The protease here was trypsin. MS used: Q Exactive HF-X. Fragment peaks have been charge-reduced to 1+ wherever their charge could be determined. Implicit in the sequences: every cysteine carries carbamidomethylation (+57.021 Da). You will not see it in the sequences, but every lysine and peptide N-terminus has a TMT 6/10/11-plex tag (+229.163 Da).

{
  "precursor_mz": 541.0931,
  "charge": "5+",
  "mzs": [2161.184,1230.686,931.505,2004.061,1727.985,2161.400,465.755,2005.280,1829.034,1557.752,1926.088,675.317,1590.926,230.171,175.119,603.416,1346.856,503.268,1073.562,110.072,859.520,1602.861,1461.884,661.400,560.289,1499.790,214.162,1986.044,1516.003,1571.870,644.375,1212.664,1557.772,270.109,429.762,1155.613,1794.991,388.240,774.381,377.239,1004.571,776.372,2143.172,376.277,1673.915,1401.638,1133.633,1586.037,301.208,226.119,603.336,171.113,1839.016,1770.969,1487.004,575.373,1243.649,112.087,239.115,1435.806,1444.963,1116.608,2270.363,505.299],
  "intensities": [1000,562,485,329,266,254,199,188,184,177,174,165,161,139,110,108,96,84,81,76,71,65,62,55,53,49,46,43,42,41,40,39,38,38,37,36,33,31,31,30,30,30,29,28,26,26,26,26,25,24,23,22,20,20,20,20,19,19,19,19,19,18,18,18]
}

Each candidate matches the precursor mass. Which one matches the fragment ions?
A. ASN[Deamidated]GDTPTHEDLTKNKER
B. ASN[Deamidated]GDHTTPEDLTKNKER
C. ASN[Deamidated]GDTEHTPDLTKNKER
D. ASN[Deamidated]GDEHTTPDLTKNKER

A; ASN[Deamidated]GDTPTHEDLTKNKER.

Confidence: 99%
Interpreted peaks: 175.119 y1, 1346.856 y7, 1461.884 y8, 1590.926 y9, 1727.985 y10, 1829.034 y11, 1926.088 y12, 301.208 b1, 388.240 b2, 503.268 b3, 560.289 b4, 675.317 b5, 776.372 b6, 110.072 imm. H, 112.087 imm. R-NH3, 230.171 intact tag